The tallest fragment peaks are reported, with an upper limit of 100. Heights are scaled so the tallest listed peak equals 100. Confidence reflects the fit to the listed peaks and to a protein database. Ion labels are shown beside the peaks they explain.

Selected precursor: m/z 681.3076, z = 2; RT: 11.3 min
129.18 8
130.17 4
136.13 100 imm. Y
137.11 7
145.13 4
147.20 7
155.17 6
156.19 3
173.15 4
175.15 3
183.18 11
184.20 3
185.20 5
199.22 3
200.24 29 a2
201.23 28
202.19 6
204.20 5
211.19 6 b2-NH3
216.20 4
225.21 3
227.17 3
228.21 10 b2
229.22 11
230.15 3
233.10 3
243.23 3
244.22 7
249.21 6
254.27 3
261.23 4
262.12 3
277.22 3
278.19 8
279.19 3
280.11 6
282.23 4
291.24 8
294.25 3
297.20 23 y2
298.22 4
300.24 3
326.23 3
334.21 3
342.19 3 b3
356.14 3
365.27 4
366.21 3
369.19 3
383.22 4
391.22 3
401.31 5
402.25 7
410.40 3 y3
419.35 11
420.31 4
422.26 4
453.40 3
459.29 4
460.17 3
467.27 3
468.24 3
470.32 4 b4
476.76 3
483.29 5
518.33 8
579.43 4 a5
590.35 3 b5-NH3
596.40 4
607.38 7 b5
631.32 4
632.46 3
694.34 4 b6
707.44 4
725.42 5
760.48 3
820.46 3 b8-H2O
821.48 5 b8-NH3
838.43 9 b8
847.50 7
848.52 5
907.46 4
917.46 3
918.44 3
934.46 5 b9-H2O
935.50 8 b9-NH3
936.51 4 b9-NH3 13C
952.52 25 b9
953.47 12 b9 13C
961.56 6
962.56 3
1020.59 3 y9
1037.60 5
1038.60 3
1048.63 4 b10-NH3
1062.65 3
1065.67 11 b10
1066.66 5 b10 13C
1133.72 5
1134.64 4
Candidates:
#1 NLNQHSGSNLYD (very strong, 99%)
Modifications: none
Calculated mass: 1360.6008 Da
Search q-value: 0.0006
Observed mass: 1360.601 Da
Order not fixed by the main ion series: N1-L2, G7-S8, Y11-D12

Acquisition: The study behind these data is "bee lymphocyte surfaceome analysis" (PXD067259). Sample species: Apis mellifera. Sample conditions: material: hemocytes; extract: cell-surface tryptic shaving peptides. The protease used was trypsin. Instrument: Orbitrap Exploris 240 (fragmentation by HCD). MS2 resolution: low (0.5 m/z tolerance).